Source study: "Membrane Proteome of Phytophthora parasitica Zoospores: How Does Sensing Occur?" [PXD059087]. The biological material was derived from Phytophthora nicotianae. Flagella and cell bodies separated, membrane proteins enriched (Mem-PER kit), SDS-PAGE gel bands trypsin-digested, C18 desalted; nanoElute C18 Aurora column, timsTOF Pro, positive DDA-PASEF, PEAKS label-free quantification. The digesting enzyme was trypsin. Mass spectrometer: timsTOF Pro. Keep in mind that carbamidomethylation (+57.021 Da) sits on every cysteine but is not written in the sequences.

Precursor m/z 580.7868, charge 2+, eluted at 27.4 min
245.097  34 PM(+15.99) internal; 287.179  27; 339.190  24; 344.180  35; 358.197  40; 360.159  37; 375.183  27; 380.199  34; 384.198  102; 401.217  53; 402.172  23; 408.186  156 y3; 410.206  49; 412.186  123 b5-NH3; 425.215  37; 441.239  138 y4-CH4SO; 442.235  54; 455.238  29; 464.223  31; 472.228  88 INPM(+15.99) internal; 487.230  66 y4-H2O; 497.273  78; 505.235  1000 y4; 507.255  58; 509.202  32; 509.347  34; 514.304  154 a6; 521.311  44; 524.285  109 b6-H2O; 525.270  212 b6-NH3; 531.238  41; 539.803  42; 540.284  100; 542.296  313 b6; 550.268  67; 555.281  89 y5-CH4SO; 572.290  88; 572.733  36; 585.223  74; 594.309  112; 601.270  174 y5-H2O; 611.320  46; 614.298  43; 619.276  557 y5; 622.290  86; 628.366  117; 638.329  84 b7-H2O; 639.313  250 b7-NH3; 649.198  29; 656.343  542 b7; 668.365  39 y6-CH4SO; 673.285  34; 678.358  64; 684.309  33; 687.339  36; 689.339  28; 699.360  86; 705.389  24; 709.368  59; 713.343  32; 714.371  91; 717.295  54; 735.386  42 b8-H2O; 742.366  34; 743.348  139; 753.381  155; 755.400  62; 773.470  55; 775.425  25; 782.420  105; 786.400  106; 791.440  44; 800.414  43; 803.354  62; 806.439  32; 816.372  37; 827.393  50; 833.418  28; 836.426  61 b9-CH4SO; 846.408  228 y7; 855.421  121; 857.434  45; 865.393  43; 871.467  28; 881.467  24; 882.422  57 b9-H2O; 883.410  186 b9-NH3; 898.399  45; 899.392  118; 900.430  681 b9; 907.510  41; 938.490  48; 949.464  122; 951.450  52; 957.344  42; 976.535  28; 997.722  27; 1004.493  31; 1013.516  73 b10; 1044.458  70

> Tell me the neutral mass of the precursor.
(m/z − 1.00728) × 2 = 1159.559 Da.

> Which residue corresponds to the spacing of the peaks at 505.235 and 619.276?
Peak-to-peak difference 114.041; matches asparagine (N), residue mass 114.043.

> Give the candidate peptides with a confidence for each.
- GTGVNINPM(+15.99)LE (prob. 98%)